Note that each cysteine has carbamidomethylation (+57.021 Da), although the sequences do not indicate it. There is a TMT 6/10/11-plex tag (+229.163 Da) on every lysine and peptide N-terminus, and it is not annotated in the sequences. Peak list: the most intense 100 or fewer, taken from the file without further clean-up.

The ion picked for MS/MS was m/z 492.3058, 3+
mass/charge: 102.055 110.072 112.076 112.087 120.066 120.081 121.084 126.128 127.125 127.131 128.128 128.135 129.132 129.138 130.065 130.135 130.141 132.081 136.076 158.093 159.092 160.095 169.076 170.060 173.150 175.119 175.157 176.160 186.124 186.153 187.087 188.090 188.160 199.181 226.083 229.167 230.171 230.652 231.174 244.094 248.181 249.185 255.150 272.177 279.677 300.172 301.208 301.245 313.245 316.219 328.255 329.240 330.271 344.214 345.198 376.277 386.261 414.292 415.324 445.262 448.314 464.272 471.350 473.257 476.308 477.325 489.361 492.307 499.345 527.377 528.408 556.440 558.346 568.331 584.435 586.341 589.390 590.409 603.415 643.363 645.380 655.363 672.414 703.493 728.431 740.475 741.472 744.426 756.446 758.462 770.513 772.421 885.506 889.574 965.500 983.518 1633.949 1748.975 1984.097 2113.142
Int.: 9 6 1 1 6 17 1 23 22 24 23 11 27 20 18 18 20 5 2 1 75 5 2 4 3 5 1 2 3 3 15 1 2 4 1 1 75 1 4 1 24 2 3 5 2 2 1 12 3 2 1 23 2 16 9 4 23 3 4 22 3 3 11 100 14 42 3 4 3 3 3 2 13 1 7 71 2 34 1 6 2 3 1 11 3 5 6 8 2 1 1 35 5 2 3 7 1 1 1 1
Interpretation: NEIWLLKT
Estimated confidence: 99%
Mods: only the fixed ones; Chemical formula: C64[13C]8H117N13[15N]2O17; Calculated mass: 1473.8961 Da; Precursor error: -0.4 ppm; Share of listed intensity explained: 71%; Bond coverage: 7 of 7; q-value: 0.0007; Protein: Heme-binding protein 1 (HEBP1, Q9NRV9); Location: 182-189; Species: Homo sapiens
Peak assignments: b2 (473.257) | cleaved tag (230.171) | imm. W (159.092) | b3 (586.341) | y2 (477.325) | b4 (772.421) | y3 (590.409) | reporter ion (129.132) | reporter ion (127.131) | reporter ion (126.128) | reporter ion (128.128) | reporter ion (127.125) | a2 (445.262) | reporter ion (130.141) | reporter ion (129.138) | reporter ion (130.135) | b1 (344.214) | a3 (558.346) | y4 (703.493) | reporter ion (128.135) | internal-LK (471.350) | y1-H2O (102.055) | a4 (744.426) | internal-LLK (584.435) | y1 (120.066) | b5 (885.506) | imm. W isotope (160.095) | internal-IW-CO (272.177) | parent^3+ (492.307) | cleaved tag isotope (231.174) | y5 (889.574) | a1 (316.219) | internal-IW (300.172) | internal-WLLK (770.513) | b3-H2O (568.331) | y2-NH3^2+ (230.652)

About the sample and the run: Source organism: Homo sapiens. Recorded for this sample: strain: iPSC line with NKX2-1 GFP and SFTPC tdTomato reporters; material: iPSC-derived alveolar epithelial type 2 cells; genotype: doxycycline-inducible KRAS G12D in AAVS1; extract: whole proteome; tmt mix: doxycycline vs vehicle. For digestion, trypsin was used. Note that the instrument was Q Exactive HF-X. Processing: isotope clusters collapsed and converted to charge 1; other peaks left as measured.